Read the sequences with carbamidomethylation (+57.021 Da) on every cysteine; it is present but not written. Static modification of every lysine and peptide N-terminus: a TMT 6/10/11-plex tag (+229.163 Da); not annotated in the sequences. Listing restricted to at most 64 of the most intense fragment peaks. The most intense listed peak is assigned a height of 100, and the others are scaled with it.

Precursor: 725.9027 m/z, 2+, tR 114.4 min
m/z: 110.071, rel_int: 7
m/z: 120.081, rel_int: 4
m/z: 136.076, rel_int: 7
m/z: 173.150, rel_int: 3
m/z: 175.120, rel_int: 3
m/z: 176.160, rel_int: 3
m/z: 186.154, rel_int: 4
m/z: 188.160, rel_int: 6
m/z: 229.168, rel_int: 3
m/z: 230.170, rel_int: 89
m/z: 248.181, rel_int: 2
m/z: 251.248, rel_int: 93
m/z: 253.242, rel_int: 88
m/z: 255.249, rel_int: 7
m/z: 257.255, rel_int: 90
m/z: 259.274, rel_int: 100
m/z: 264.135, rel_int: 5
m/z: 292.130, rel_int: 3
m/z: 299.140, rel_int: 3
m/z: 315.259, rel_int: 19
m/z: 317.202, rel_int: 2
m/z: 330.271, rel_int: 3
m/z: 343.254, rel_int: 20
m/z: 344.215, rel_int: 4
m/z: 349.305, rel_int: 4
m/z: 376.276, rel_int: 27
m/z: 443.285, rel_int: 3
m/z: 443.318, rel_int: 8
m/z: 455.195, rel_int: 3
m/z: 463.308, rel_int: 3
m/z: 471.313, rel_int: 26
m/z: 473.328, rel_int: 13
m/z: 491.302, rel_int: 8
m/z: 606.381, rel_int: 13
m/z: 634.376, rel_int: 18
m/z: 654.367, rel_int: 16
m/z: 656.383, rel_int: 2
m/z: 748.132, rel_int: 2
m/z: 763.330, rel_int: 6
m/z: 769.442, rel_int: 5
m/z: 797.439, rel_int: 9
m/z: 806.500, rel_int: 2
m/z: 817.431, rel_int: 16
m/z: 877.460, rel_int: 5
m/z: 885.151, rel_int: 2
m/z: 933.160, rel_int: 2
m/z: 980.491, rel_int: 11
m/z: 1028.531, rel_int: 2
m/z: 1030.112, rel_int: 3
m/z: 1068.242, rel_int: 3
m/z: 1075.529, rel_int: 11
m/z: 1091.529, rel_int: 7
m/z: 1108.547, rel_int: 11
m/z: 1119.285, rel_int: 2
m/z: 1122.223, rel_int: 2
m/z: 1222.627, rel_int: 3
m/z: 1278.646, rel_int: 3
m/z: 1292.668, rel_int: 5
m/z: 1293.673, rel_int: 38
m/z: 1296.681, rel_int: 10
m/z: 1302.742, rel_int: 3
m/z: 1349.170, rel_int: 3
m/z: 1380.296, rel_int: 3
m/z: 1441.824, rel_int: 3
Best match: IQYYYDK
Conf.: very strong
Chemical formula: C64[13C]8H105N11[15N]2O18 | Calculated monoisotopic mass: 1449.7910 Da | Bond coverage: 6 of 6 | Species: Mytilus galloprovincialis | Order taken from the database: none
Fragment assignments: 376.276 -> y1; 491.302 -> y2; 654.367 -> y3; 817.431 -> y4; 980.491 -> y5; 1108.547 -> y6; 343.254 -> b1; 471.313 -> b2; 634.376 -> b3; 797.439 -> b4; 1075.529 -> b6; 1091.529 -> y6-NH3; 315.259 -> a1; 443.318 -> a2; 606.381 -> a3; 769.442 -> a4; 455.195 -> internal QYY; 136.076 -> imm(Y); 230.170 -> tag ion

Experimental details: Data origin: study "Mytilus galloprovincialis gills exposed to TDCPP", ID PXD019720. The sample is from Mytilus galloprovincialis. Recorded for this sample: run type: fraction series; material: gills; mixed conditions: control, solvent control (acetone) and TDCPP 10 µg/L at 7 and 28 days; extract: high pH reversed-phase peptide fraction; fraction: fraction 5. Proteins were cut into peptides with trypsin. Instrument | LTQ Orbitrap Elite.